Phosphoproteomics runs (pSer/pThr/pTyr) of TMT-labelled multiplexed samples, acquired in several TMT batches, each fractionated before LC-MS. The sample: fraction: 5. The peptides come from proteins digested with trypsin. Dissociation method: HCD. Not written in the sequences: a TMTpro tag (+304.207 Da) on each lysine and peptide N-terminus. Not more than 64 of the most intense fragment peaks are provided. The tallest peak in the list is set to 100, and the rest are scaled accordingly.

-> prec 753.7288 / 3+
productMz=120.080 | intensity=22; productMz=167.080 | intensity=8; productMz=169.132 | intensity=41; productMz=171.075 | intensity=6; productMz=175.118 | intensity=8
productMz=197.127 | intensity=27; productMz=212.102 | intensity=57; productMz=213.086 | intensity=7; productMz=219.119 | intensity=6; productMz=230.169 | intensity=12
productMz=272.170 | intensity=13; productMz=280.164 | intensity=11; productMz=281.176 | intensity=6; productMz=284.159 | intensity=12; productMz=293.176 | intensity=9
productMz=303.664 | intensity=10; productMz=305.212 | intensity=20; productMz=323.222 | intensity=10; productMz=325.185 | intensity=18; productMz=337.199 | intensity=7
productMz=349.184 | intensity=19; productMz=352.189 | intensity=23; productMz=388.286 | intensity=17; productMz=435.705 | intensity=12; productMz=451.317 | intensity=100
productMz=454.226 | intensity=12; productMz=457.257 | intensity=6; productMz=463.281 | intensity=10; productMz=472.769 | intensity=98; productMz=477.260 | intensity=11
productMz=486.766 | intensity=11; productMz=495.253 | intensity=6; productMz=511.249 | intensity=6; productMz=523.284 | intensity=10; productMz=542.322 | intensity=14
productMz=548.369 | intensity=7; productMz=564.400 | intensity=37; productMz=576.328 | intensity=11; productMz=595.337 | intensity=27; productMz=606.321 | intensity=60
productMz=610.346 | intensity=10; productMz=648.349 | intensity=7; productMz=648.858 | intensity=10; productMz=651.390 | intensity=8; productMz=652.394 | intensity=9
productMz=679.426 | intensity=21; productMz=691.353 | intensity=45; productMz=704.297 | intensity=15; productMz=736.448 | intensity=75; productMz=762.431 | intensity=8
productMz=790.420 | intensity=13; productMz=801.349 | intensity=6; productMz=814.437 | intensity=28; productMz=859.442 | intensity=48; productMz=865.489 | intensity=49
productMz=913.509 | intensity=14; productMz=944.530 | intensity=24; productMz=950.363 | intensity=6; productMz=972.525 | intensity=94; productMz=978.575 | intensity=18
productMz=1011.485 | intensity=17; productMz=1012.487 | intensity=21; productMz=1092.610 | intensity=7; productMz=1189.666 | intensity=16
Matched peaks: internal PN (212.10); cleaved tag (305.21); internal IPN (325.19); y1 (451.32); internal PNIE (454.23); b2 (477.26); internal PNIEG (511.25); y2 (564.40); b3 (576.33); y8++ (595.34); y3 (679.43); b4 (691.35); y4 (736.45); a5 (762.43); b5 (790.42); b6-H3PO4 (859.44); y5 (865.49); b7-H3PO4 (972.53); y6 (978.58); y7 (1092.61); y8 (1189.67)
Peptide call: GDVDVS(+79.97)IPNIEGDLK
Probability: 99%
Calculated monoisotopic mass: 2258.1692 Da; Mass error: -2.1 ppm; Backbone bonds with an ion: 12 of 14; Order not shown by the fragments: G1-D2, S6-I7